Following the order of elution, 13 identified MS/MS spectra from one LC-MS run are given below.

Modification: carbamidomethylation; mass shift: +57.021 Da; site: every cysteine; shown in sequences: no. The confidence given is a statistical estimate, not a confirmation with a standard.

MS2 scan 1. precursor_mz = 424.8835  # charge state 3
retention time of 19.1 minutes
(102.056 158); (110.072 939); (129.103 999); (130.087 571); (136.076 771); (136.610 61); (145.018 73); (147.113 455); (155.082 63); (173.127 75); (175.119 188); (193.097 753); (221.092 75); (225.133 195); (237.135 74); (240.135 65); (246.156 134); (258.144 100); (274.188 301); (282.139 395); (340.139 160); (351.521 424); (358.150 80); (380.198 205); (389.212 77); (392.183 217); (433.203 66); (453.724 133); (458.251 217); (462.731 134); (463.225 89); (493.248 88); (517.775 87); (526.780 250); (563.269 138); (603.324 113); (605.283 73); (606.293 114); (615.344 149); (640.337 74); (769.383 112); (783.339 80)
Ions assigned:
y1 +K 147.113
y8²⁺ 458.251
y9²⁺ +H 526.780
y9³⁺ 351.521
b2 +GY 221.092
b3 +H 358.150
b7 783.339
b7²⁺ 392.183
y1-H2O 129.103
y1-NH3 130.087
y2-H2O 258.144
y4-NH3²⁺ 237.135
y9-H2O²⁺ 517.775
b3-H2O 340.139
a2 193.097
immonium E 102.056
immonium H 110.072
immonium Y 136.076
Proposed peptide: GYHGRPDLTEK (confidence 0.90)
PTMs: none
Calculated monoisotopic mass: 1271.6258 Da
Bonds covered: 4 of 10
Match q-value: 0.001

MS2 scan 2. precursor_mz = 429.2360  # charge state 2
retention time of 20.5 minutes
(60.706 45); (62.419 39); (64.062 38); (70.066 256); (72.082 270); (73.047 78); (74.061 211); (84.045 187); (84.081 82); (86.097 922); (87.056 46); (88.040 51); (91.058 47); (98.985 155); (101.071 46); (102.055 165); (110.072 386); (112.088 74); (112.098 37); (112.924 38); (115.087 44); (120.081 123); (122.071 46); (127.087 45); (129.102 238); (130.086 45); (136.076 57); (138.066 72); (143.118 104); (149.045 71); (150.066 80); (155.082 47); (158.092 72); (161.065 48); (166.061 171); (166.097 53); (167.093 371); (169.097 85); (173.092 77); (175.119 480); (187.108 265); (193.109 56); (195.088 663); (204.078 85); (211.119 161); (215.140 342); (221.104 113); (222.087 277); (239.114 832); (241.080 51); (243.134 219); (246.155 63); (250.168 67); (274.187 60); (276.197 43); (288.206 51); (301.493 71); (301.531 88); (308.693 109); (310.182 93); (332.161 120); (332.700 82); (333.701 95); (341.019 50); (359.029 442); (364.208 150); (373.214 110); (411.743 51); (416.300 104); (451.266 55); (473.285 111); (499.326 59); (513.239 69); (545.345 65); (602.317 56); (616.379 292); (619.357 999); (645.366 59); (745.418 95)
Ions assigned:
y1 +R 175.119
y2 +L 288.206
y3 +Y 451.266
y5 +PA 619.357
y5²⁺ 310.182
b2 +TH 239.114
y1-NH3 158.092
b2-H2O 221.104
a1 74.061
a2 211.119
int PAY 332.161
immonium P 70.066
immonium L/I 86.097
immonium H 110.072
immonium R-NH3 112.088
immonium Y 136.076
Proposed peptide: THPAYLR (confidence 0.90)
PTMs: none
Calculated monoisotopic mass: 856.4555 Da
Bonds covered: 4 of 6
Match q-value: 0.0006
Another precursor seems to contribute: LEAEKLR/2 at m/z 429.76, with b2 243.134, y3 416.300, y4 545.345, y5 616.379, y6 745.418

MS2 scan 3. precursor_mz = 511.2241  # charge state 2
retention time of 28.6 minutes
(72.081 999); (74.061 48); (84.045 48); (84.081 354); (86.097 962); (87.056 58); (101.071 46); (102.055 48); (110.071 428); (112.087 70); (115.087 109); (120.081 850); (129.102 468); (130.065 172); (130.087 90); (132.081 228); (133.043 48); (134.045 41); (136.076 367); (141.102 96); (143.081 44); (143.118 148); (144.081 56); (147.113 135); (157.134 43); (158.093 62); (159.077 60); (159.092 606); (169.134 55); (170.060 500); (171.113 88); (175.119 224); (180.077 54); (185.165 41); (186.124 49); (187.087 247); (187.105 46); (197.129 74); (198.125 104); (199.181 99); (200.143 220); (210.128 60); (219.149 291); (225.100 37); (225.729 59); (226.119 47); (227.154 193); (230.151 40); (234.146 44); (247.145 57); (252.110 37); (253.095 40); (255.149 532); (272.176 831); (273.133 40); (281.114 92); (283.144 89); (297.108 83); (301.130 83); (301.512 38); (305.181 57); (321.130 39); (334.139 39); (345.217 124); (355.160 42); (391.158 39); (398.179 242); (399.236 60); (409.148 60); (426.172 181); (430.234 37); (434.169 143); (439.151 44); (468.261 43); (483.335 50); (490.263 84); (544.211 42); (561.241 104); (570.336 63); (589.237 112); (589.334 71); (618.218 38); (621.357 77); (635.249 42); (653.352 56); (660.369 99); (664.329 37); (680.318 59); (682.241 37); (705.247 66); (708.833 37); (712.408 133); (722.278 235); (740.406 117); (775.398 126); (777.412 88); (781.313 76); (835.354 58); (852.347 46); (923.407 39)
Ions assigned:
y1 +R 175.119
y2 +P 272.176
y7 835.354
b5 635.249
y1-NH3 158.093
y2-NH3 255.149
int FGE 334.139
immonium E-H2O 84.045
immonium E 102.055
immonium R-NH3 112.087
immonium F 120.081
immonium W 159.092
Proposed peptide: WFGEDDPR (confidence 0.95)
PTMs: none
Calculated monoisotopic mass: 1020.4301 Da
Bonds covered: 4 of 7
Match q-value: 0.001

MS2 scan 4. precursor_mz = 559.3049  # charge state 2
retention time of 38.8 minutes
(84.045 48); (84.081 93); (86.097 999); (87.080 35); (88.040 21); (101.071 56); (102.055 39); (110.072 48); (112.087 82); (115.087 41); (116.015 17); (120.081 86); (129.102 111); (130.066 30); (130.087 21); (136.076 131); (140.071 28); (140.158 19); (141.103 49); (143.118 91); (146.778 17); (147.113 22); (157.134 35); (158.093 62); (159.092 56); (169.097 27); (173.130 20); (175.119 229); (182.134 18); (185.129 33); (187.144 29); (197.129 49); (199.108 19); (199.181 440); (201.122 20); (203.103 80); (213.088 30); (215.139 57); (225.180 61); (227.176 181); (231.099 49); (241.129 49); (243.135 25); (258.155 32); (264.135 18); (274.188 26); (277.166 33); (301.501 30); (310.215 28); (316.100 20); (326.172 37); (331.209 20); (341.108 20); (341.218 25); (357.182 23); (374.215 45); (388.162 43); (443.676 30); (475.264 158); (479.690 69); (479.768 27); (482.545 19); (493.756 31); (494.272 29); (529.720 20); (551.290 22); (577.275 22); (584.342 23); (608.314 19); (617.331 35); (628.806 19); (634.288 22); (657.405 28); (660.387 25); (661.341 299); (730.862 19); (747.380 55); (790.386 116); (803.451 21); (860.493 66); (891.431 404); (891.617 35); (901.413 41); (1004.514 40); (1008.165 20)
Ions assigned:
y1 +R 175.119
y3 +QA 374.215
y4 +T 475.264
y5 +W 661.341
y6 +E 790.386
y7 +T 891.431
y8 +L 1004.514
b2 +IL 227.176
y1-NH3 158.093
y8-H2O²⁺ 493.756
b3-H2O 310.215
a2 199.181
int LT-CO 187.144
int LT-H2O 197.129
int TE-CO 203.103
int TE-H2O 213.088
int LT 215.139
int TE 231.099
immonium E-H2O 84.045
immonium L/I 86.097
immonium Q 101.071
immonium E 102.055
immonium R-NH3 112.087
immonium W 159.092
Proposed peptide: ILTEWTQAR (confidence 0.99)
PTMs: none
Calculated monoisotopic mass: 1116.5928 Da
Bonds covered: 7 of 8
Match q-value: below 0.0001

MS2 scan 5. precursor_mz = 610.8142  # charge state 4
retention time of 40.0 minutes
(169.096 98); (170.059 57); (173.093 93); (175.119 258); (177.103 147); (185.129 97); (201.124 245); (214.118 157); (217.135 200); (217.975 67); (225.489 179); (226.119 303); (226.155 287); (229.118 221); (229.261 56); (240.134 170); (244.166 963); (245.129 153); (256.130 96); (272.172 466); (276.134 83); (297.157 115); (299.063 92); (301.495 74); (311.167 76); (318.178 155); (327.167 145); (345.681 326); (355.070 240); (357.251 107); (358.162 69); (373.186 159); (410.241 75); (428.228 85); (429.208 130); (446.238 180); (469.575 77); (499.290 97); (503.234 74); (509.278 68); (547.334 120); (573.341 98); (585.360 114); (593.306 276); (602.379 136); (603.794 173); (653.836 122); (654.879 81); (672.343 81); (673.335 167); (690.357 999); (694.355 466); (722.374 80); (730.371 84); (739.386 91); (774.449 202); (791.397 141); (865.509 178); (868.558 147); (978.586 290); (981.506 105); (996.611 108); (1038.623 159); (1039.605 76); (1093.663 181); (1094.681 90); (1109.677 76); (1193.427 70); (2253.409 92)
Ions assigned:
y3 +GNK 318.178
y4 +Q 446.238
y5 +F 593.306
y5²⁺ 297.157
y6 +P 690.357
y6²⁺ 345.681
y7 +T 791.397
b2 +AI 185.129
b10²⁺ 603.794
b12³⁺ +VT 469.575
b13²⁺ +A 739.386
y4-H2O 428.228
y4-NH3 429.208
y6-NH3 673.335
b4-H2O 410.241
b13-H2O²⁺ 730.371
int PFQ 373.186
Proposed peptide: AIKDTPEHWQVTATATPFQGNK (confidence 0.90)
PTMs: none
Calculated monoisotopic mass: 2439.2183 Da
Bonds covered: 9 of 21
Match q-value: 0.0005

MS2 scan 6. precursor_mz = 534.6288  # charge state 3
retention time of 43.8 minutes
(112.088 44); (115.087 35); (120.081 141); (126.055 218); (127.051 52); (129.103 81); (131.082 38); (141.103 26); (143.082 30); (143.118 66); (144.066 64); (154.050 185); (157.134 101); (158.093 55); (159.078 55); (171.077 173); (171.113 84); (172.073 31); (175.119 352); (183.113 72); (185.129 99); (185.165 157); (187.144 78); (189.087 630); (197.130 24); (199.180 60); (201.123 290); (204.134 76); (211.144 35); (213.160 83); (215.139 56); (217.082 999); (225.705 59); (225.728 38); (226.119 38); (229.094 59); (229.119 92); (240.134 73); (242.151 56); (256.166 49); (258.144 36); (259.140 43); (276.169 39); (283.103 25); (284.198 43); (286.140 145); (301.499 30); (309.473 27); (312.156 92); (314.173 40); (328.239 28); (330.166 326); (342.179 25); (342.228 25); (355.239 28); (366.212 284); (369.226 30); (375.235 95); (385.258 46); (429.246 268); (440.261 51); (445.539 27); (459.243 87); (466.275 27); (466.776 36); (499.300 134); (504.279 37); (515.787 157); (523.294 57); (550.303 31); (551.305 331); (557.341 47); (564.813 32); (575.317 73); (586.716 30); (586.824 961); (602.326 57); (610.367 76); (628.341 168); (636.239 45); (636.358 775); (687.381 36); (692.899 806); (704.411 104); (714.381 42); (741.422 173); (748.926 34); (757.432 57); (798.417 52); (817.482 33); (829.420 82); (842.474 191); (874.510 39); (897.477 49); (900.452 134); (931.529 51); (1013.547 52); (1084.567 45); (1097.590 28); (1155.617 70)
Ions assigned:
y2 +GK 204.134
y4 +PQ 429.246
y5 +K 557.341
y6 +F 704.411
y7 +I 817.482
y8 +G 874.510
y9 +G 931.529
y9²⁺ 466.275
y10²⁺ +N 523.294
y12²⁺ +SA 602.326
b3 +GDL 286.140
y1-H2O 129.103
y6-NH3 687.381
y11-NH3²⁺ 550.303
b12-H2O 1155.617
a3 258.144
immonium F 120.081
Proposed peptide: GDLLSANGGIFKPQGK (confidence 0.90)
PTMs: none
Calculated monoisotopic mass: 1600.8573 Da
Bonds covered: 10 of 15
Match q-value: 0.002
Another precursor seems to contribute: SELVAALADRAEVTR/3 at m/z 534.29, with y1 175.119, b2 217.082, y2 276.169, b3 330.166, y3 375.235, y4 504.279, y5 575.317, b11 1097.590

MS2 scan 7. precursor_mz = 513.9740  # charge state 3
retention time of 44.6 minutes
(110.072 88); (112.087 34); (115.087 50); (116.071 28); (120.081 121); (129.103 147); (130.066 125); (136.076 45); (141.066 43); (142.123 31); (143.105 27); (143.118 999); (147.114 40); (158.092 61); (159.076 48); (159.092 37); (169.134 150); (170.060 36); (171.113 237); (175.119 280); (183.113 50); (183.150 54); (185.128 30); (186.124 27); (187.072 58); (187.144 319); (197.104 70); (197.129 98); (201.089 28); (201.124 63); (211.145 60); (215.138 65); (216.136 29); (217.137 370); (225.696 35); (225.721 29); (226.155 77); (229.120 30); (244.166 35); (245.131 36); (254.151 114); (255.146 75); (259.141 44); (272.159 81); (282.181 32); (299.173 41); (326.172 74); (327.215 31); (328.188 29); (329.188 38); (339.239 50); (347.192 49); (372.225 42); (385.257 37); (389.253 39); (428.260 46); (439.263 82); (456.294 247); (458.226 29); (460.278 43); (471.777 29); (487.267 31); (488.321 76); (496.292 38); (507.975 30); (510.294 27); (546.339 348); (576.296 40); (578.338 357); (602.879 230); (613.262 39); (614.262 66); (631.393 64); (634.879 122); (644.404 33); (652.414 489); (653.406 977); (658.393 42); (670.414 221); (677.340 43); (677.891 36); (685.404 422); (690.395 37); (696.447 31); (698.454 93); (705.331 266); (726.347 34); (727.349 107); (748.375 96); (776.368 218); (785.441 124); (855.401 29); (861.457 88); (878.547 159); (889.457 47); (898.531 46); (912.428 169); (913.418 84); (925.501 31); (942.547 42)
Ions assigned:
y1 +R 175.119
y3 +LT 389.253
y4 +V 488.321
y6 +PL 698.454
y8 +PM[+15.9949] 942.547
y8²⁺ 471.777
y10²⁺ +GR 578.338
y11²⁺ +I 634.879
y12²⁺ +T 685.404
b2 +GI 171.113
b3 +T 272.159
y1-NH3 158.092
y2-NH3 259.141
y3-NH3 372.225
y3-H2O²⁺ 186.124
y8-CH4SO 878.547
y10-CH4SO²⁺ 546.339
y11-CH4SO²⁺ 602.879
y12-CH4SO²⁺ 653.406
b3-H2O 254.151
a2 143.118
a3 244.166
prec-H2O³⁺ 507.975
int IGR 327.215
int TIGR 428.260
immonium R-NH3 112.087
Proposed peptide: GITIGRPM[+15.9949]PLVLTR (confidence 0.99)
PTMs: oxidation on M8
Calculated monoisotopic mass: 1538.8967 Da
Bonds covered: 8 of 13
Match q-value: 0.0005

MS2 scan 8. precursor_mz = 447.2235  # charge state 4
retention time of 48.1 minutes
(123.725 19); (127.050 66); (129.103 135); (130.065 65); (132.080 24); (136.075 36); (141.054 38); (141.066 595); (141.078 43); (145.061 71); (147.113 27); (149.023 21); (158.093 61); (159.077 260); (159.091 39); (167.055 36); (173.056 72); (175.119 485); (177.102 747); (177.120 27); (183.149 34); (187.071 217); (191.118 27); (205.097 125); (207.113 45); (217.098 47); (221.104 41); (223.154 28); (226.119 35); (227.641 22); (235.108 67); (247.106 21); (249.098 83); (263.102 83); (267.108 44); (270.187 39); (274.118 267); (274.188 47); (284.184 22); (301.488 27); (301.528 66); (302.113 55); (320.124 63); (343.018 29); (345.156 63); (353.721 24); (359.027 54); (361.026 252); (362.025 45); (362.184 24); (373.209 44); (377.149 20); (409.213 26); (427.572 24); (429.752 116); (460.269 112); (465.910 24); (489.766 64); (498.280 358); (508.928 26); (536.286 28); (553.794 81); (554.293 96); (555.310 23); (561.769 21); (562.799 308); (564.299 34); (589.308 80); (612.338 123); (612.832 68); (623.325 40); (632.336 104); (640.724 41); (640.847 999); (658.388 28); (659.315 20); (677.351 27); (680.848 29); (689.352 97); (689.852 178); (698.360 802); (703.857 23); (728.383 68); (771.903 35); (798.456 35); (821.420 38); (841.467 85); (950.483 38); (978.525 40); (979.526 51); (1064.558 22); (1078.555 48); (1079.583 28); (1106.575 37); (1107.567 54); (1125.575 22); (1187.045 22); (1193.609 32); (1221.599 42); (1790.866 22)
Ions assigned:
y1 +R 175.119
y2 +V 274.188
y3 +W 460.269
y4 +E 589.308
y5²⁺ +R 373.209
y6²⁺ +L 429.752
y7²⁺ +H 498.280
y8²⁺ +E 562.799
y9²⁺ +V 612.338
y10²⁺ +G 640.847
y10³⁺ 427.572
y11²⁺ +D 698.360
y11³⁺ 465.910
y12²⁺ +F 771.903
b2 +AD 187.071
y1-NH3 158.093
y5-NH3 728.383
y6-NH3 841.467
y7-NH3 978.525
y7-NH3²⁺ 489.766
y8-H2O 1106.575
y8-NH3 1107.567
y8-H2O²⁺ 553.794
y8-NH3²⁺ 554.293
y10-NH3²⁺ 632.336
y11-H2O²⁺ 689.352
y11-NH3²⁺ 689.852
a2 159.077
int DG-CO 145.061
int DG 173.056
int GF-CO 177.102
int GF 205.097
int FD-CO 235.108
int EH-H2O 249.098
int FD 263.102
int EH 267.108
int DGF 320.124
int GFDG 377.149
immonium W 159.091
Proposed peptide: ADGFDGVEHLREWVR (confidence 0.99)
PTMs: none
Calculated monoisotopic mass: 1784.8594 Da
Bonds covered: 13 of 14
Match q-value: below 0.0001

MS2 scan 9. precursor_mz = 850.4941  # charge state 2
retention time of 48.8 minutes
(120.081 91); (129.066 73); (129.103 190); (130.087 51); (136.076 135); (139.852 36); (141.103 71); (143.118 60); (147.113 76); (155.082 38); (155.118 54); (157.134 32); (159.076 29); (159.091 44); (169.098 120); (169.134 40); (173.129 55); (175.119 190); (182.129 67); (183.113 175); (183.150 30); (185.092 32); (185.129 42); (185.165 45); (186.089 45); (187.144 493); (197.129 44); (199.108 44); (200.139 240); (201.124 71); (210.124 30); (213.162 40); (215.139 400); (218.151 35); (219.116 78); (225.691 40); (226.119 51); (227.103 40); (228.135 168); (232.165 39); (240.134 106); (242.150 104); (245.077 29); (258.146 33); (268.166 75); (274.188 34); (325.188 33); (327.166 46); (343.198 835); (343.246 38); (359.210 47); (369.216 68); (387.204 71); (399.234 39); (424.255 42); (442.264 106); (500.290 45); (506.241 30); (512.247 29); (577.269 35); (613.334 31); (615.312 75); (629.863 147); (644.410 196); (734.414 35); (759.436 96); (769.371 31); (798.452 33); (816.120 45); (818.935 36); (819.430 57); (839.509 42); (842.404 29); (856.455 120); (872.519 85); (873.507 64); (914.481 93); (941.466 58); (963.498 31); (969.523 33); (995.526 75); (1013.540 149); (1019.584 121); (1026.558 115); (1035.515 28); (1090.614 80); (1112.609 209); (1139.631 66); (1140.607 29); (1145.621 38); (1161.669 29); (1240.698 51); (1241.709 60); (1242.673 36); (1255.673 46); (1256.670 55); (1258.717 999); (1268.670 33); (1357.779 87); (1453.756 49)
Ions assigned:
y1 +K 147.113
y6 644.410
y7 +D 759.436
y8 +I 872.519
y9 +F 1019.584
y11 +AA 1161.669
y12 +P 1258.717
y12²⁺ 629.863
y13 +V 1357.779
b2 +TL 215.139
b3 +Q 343.198
b4 +V 442.264
y1-H2O 129.103
y1-NH3 130.087
y12-H2O 1240.698
y14-H2O²⁺ 734.414
b2-H2O 197.129
b3-H2O 325.188
b4-H2O 424.255
a2 187.144
int PA-CO 141.103
int PA 169.098
int QV-CO 200.139
int QV 228.135
int PAA 240.134
int LQ 242.150
int VPA 268.166
int PAAF 387.204
int GNKV 399.234
int PAAFI 500.290
int PAAFID 615.312
immonium F 120.081
y12-H2O M+1 1241.709
Proposed peptide: TLQVPAAFIDGNKVVK (confidence 0.99)
PTMs: none
Calculated monoisotopic mass: 1698.9669 Da
Bonds covered: 9 of 15
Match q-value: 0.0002

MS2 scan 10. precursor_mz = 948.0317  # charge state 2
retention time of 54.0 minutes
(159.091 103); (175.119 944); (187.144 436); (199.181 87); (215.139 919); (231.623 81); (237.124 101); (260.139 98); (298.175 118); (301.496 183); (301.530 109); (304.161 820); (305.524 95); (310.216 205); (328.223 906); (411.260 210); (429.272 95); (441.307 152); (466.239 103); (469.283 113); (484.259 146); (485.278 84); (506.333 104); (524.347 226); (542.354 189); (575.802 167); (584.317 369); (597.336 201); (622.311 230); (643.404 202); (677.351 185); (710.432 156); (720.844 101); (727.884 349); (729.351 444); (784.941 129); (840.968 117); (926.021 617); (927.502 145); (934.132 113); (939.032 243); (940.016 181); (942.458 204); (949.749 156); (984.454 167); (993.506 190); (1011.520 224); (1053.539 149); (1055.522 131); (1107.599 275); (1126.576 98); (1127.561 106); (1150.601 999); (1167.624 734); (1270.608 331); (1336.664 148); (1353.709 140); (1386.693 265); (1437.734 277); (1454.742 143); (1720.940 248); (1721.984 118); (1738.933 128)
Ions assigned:
y1 +R 175.119
y5 643.404
y11 1167.624
y11²⁺ 584.317
y12 +W 1353.709
y12²⁺ 677.351
y13 +T 1454.742
y13²⁺ 727.884
y15²⁺ +LI 840.968
b2 +TL 215.139
b3 +L 328.223
b4 +I 441.307
b5 +T 542.354
b16 1720.940
y10-NH3 1053.539
y11-NH3 1150.601
y11-NH3²⁺ 575.802
y12-NH3 1336.664
y13-NH3 1437.734
b3-H2O 310.216
b5-H2O 524.347
b6-H2O 710.432
a2 187.144
prec-H2O²⁺ 939.032
immonium W 159.091
Proposed peptide: TLLITWPGSGPENVVRR (confidence 0.90)
PTMs: none
Calculated monoisotopic mass: 1894.0425 Da
Bonds covered: 7 of 16
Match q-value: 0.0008

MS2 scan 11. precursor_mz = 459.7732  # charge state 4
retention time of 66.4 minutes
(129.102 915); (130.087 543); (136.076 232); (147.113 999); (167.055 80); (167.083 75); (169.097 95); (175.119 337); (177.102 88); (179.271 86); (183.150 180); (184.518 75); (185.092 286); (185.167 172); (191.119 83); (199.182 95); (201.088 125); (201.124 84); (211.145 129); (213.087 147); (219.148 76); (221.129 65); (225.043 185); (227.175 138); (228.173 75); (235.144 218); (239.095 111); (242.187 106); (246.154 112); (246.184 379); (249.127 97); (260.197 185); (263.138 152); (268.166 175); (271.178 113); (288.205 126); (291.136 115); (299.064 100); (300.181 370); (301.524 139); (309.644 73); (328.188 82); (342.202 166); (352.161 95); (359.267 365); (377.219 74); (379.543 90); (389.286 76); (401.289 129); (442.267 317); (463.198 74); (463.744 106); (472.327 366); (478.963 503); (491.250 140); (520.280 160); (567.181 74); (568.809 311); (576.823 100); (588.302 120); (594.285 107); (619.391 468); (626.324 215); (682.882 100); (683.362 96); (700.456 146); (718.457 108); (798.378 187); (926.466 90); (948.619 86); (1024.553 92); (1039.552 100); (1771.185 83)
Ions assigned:
y1 +K 147.113
y2 +V 246.184
y3 +L 359.267
y6 +DLL 700.456
b2 +DP 213.087
b10²⁺ 568.809
b10³⁺ 379.543
b11²⁺ +D 626.324
y1-H2O 129.102
y1-NH3 130.087
y2-H2O 228.173
b7-H2O²⁺ 377.219
a2 185.092
int VDL 328.188
int DLL 342.202
int HVD 352.161
Proposed peptide: DPLKGFLEHVDLLLVK (confidence 0.90)
PTMs: none
Calculated monoisotopic mass: 1835.0557 Da
Bonds covered: 6 of 15
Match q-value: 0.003

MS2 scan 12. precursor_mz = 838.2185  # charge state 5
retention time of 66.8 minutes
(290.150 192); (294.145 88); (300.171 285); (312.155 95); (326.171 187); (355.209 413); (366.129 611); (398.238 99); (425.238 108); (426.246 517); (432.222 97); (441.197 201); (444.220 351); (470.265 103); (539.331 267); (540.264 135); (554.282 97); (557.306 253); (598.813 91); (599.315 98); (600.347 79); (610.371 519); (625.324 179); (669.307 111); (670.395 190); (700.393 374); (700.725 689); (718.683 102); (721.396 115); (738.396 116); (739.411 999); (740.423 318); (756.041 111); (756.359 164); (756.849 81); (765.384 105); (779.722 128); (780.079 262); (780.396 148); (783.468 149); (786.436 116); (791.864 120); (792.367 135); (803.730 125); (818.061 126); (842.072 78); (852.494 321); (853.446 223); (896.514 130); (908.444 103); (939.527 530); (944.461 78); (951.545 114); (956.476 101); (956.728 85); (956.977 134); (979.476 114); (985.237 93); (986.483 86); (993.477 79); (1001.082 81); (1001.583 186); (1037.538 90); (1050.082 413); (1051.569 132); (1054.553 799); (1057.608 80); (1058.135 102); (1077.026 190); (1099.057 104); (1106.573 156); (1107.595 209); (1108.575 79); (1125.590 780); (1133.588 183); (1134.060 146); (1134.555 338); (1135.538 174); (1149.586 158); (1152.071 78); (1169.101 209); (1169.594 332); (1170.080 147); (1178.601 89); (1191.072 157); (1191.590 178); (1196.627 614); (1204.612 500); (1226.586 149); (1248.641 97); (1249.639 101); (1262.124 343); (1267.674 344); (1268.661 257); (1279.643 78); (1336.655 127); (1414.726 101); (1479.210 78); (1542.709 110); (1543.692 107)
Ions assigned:
y3 +HAK 355.209
y4 +A 426.246
y5 +L 539.331
y6 +A 610.371
y7 +E 739.411
y8 +L 852.494
y9 +S 939.527
y9²⁺ 470.265
y10 +D 1054.553
y11 +A 1125.590
y12 +A 1196.627
y12²⁺ 598.813
y13 +A 1267.674
y14 +F 1414.726
y17³⁺ +LAA 557.306
b3 +SYD 366.129
y7-H2O 721.396
int AAF 290.150
int DPV 312.155
int PVE 326.171
int PVEV 425.238
int DPVE 441.197
int PVEVE 554.282
int PVEVEA 625.324
y12²⁺ M+1 599.315
Proposed peptide: SYDPVEVEALKPEEIESMRDEALAAFAAADSLEALAHAK (confidence 0.90)
PTMs: none
Calculated monoisotopic mass: 4186.0416 Da
Bonds covered: 14 of 38
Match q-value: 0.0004

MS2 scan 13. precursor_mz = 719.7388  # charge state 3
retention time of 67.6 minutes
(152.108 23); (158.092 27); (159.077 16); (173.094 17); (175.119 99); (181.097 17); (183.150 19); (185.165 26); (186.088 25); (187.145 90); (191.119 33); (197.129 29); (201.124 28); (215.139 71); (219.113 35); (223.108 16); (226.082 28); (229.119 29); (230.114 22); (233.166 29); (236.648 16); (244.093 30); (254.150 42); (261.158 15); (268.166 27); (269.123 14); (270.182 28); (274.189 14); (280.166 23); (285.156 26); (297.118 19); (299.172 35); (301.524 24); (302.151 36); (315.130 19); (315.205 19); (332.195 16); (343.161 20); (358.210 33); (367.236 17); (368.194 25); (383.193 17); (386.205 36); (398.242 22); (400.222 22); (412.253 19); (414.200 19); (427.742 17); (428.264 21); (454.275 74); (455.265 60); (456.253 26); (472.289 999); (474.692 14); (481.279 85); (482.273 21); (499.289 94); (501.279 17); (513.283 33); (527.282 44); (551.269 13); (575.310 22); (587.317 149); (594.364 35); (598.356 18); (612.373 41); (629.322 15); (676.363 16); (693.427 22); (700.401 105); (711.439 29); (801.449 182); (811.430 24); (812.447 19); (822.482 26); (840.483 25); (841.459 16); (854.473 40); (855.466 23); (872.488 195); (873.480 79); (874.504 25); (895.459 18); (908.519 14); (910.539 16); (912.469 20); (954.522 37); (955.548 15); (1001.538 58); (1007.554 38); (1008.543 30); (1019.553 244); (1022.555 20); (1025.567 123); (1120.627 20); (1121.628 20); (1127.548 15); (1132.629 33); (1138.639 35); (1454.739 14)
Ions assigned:
y1 +R 175.119
y2 +V 274.189
y4 +PT 472.289
y4²⁺ 236.648
y5 +D 587.317
y6 +L 700.401
y7 +T 801.449
y8 +A 872.488
y9 +F 1019.553
y10 +L 1132.629
y20²⁺ 1022.555
b2 +LT 215.139
b5 +GAG 400.222
b6 +V 499.289
b7 +L 612.373
b8 +V 711.439
b9 +E 840.483
b10 +N 954.522
b11 +A 1025.567
b12 +L 1138.639
y1-NH3 158.092
y3-NH3 358.210
y4-H2O 454.275
y4-NH3 455.265
y5-H2O²⁺ 285.156
y8-H2O 854.473
y8-NH3 855.466
y8-H2O²⁺ 427.742
y9-H2O 1001.538
y9-H2O²⁺ 501.279
b2-H2O 197.129
b3-H2O 254.150
b6-H2O 481.279
b7-H2O 594.364
b8-H2O 693.427
b9-H2O 822.482
b11-H2O 1007.554
b11-NH3 1008.543
b12-H2O 1120.627
b12-NH3 1121.628
a2 187.145
int TG 159.077
int AT 173.094
int NA 186.088
int FA-CO 191.119
int TV 201.124
int FA 219.113
int EN-H2O 226.082
int VE 229.119
int TGA 230.114
int LF-CO 233.166
int EN 244.093
int LF 261.158
int GVL 270.182
int ENA-H2O 297.118
int NAL 299.172
int ENA 315.130
int ALF 332.195
int VEN 343.161
int VENA 414.200
Proposed peptide: LTGAGVLVENALFATLDPTVR (confidence 0.99)
PTMs: none
Calculated monoisotopic mass: 2156.1841 Da
Bonds covered: 17 of 20
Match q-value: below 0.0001

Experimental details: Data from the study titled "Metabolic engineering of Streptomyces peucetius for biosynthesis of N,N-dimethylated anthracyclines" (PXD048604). Sample origin: Streptomyces peucetius subsp. caesius. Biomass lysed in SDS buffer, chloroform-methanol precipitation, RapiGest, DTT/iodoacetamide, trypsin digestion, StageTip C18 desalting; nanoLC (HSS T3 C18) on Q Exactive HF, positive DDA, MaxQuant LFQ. Cleavage enzyme: trypsin. Precursors were fragmented using HCD; instrument: Q Exactive HF.